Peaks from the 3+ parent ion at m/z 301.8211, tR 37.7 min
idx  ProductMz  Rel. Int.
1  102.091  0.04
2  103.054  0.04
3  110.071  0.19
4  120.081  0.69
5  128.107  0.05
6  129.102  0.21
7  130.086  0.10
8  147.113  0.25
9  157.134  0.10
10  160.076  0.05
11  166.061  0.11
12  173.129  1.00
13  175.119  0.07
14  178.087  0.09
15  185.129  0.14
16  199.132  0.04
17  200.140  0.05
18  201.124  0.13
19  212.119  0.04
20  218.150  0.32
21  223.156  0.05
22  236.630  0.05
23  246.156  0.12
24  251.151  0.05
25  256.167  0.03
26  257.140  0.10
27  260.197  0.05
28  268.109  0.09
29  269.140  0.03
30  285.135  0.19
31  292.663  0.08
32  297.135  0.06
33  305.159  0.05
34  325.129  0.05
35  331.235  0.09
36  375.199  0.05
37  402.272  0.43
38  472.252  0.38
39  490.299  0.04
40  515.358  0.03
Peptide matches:
1. FFHPEAR (almost certain)
Modified residues: none
Calculated mass: 902.4399 Da
Precursor error: +1.7 ppm
Cleavages seen: 5 of 6
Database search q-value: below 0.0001
From protein: Eukaryotic translation initiation factor 3 subunit B (eIF3-S9, Q1HDZ5)
Location: 247-253
Residues whose order the peaks leave open: none
Peak identities: [(110.071, "Imm-H"), (120.081, "Imm-F"), (175.119, "y1"), (236.630, "y4++"), (246.156, "y2"), (305.159, "y5++"), (375.199, "y3"), (472.252, "y4")]

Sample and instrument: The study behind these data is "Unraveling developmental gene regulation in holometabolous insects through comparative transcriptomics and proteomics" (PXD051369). organism=Bombyx mori. Experimental condition: material: whole animal; time: pupa, day 3 post-pupation; stage: pupa. The protease used was trypsin. Instrument: Orbitrap Exploris 480; fragmentation: HCD.